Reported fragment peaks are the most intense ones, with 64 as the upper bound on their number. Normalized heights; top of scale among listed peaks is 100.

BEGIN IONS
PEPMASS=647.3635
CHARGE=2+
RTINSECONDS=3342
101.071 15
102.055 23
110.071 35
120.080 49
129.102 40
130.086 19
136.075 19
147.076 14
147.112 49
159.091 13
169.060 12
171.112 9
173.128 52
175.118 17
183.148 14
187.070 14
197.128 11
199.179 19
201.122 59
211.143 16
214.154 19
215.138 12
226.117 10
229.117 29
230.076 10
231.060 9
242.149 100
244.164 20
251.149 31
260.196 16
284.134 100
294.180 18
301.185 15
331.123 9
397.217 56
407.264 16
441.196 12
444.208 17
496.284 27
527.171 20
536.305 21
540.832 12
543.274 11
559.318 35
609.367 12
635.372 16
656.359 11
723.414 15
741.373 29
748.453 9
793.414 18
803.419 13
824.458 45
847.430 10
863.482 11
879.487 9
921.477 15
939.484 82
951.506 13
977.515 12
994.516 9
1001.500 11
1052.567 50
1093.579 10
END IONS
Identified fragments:
* 147.076 = y1
* 284.134 = y2
* 397.217 = y3
* 496.284 = y4
* 609.367 = y5
* 723.414 = y6
* 824.458 = y7
* 939.484 = y8
* 1052.567 = y9
* 242.149 = b3
* 921.477 = y8-H2O
* 879.487 = b9-H2O
* 101.071 = a2
* 214.154 = a3
* 331.123 = int DTN
* 444.208 = int IDTN
* 110.071 = immonium H
Proposed sequence: AGIIDTNLVLHQ (prob. 99%)
Mods: none
Theoretical neutral mass: 1292.7089 Da
Share of listed intensity explained: 41%
Cleavages seen: 9 of 11
Neutral mass: 1292.712 Da
Cleavage: one end was not made by the enzyme
Order not shown by the fragments: A1-I3

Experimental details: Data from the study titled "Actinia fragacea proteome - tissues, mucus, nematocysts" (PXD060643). Biological source: Actinia fragacea. Recorded for this sample: extract: SDT buffer protein extract, trypsin digest. Enzyme: trypsin. The measurements were made on Q Exactive HF.